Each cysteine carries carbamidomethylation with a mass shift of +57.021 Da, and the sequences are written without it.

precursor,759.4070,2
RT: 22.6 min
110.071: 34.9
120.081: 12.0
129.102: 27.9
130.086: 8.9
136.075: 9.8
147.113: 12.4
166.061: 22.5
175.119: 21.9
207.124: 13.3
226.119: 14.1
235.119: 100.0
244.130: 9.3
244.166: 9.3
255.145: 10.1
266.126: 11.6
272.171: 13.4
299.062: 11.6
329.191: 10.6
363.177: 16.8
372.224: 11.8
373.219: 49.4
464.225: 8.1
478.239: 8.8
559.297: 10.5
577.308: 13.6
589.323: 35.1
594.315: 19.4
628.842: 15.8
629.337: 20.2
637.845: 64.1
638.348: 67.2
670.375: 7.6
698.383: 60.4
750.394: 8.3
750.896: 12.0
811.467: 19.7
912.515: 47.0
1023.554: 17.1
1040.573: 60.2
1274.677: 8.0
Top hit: KDPHQTLPLDTPR
Match confidence: 99%
Could also be: none found
Molecular formula: C66H108N20O21 | Intensity explained: 81% | Bond coverage: 9 of 12 | Species: Homo sapiens | Neutral mass: 1516.799 Da | Residues the ladder does not order: K1-D2, P8-D10
Assigned peaks: [(235.119, "int PH"), (638.348, "y11++ isotope"), (637.845, "y11++"), (698.383, "y6"), (1040.573, "y9"), (373.219, "y3"), (912.515, "y8"), (589.323, "y10++"), (110.071, "imm H"), (175.119, "y1"), (629.337, "y11-NH3++"), (811.467, "y7"), (1023.554, "y9-NH3"), (363.177, "int PHQ"), (628.842, "y11-H2O++"), (226.119, "b2-H2O"), (577.308, "int PHQTL"), (272.171, "y2"), (207.124, "int PH-CO"), (750.896, "precursor-NH3++"), (266.126, "int HQ"), (255.145, "y2-NH3"), (244.130, "b2"), (478.239, "b4"), (750.394, "precursor-H2O++"), (464.225, "int PHQT"), (1274.677, "y11")]

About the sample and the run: Taxon: Homo sapiens. Recorded for this sample: run type: fraction series; strain: MHCC97H; material: cells; health: hepatocellular carcinoma; method: Q Exactive, data-dependent LC-MS/MS. Fragmentation was done with HCD.